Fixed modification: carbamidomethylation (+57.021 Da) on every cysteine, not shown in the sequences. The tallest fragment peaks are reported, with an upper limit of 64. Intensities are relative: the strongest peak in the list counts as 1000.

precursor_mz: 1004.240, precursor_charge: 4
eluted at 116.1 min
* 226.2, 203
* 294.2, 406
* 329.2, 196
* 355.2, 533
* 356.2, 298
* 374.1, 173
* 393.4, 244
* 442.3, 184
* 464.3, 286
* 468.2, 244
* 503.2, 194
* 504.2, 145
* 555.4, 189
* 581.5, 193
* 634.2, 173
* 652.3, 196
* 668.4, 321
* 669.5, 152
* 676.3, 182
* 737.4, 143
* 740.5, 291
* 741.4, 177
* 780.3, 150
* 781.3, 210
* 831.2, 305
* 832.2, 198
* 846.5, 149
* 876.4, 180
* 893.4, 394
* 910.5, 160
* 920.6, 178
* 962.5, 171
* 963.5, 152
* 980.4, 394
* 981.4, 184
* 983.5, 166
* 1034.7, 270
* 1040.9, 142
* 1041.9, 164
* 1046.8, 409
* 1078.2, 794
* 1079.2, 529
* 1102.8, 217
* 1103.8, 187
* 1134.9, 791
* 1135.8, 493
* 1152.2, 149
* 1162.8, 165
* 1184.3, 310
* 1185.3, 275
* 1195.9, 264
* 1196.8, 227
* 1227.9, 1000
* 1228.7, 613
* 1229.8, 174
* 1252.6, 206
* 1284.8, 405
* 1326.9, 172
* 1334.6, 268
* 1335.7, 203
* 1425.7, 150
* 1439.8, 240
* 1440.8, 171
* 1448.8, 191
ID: EEDFMQLSPQELISVISNDSLNVEKEEAVFEAVM[+15.9949]K 99%
Mods: oxidation on M34; Molecular formula: C174H277N41O63S2; Calculated mass: 4012.9173 Da; Intensity explained: 44%; Protein match: Kelch-like protein 41 (KLHL41, O60662); Position in protein: 168-202; Neutral mass: 4012.931 Da
Matched peaks: 294.2 y2, 374.1 b3, 393.4 y3, 464.3 y4, 503.2 b4-H2O, 634.2 b5-H2O, 652.3 b5, 740.5 y6, 741.4 y6 13C, 780.3 b6, 876.4 b7-NH3 or y15++, 893.4 b7, 910.5 y8, 962.5 b8-H2O, 980.4 b8, 981.4 b8 13C, 1034.7 y18++, 1078.2 y19++, 1134.9 y20++, 1184.3 y21++, 1227.9 y22++, 1334.6 b11, 1335.7 b11 13C, 1425.7 y12

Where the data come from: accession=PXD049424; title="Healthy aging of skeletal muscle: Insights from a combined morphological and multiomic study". The sample under study is from Homo sapiens. Conditions of this sample: material: skeletal muscle biopsy; clinical group: healthy (no neuromuscular disorder); extract: whole tissue protein lysate, tryptic digest. Peptides were produced with trypsin as the protease. Instrument: Orbitrap Fusion Lumos, HCD. Expect fragment mass errors of up to 0.5 m/z.